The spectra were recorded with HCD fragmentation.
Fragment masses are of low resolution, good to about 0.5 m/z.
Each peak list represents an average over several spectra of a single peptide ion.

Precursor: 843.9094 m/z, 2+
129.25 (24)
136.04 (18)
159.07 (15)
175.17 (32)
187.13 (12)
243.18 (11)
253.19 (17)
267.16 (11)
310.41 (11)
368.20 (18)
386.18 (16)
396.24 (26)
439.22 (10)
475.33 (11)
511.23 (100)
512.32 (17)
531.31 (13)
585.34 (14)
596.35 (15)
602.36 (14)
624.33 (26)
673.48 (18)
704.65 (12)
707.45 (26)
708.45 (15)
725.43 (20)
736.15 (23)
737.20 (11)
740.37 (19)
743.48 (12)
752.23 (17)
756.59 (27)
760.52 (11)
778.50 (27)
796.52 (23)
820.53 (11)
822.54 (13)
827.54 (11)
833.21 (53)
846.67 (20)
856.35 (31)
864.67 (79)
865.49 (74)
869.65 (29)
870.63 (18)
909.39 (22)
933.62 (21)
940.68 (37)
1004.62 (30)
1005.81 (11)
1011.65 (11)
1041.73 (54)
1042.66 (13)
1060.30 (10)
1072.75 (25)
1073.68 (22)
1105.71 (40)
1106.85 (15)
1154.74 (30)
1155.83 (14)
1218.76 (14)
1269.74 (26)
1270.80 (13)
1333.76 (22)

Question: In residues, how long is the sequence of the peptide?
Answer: 15 amino acid residues.

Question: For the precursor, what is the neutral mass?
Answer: 1685.804 Da = 2 × (m/z − 1.00728).

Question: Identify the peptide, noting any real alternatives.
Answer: SEHDLTALM(+15.99)AAQLDR (very strong)

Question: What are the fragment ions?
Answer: {"1105.71": "y10", "175.17": "y1", "1004.62": "y9", "736.15": "y13^2", "1333.76": "y12", "933.62": "y8", "673.48": "y6", "386.18": "y3-NH3", "1106.85": "y10 isotope", "1218.76": "y11", "585.34": "y5-NH3", "602.36": "y5", "531.31": "y4", "820.53": "y7", "1005.81": "y9 isotope"}

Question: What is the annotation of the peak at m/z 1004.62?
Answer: The signal at m/z 1004.62 is annotated y9: the last 9 residues (ALMAAQLDR), charge 1+.

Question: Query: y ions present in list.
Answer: y1, y4, y5, y6, y7, y8, y9, y10, y11, y12 and y13.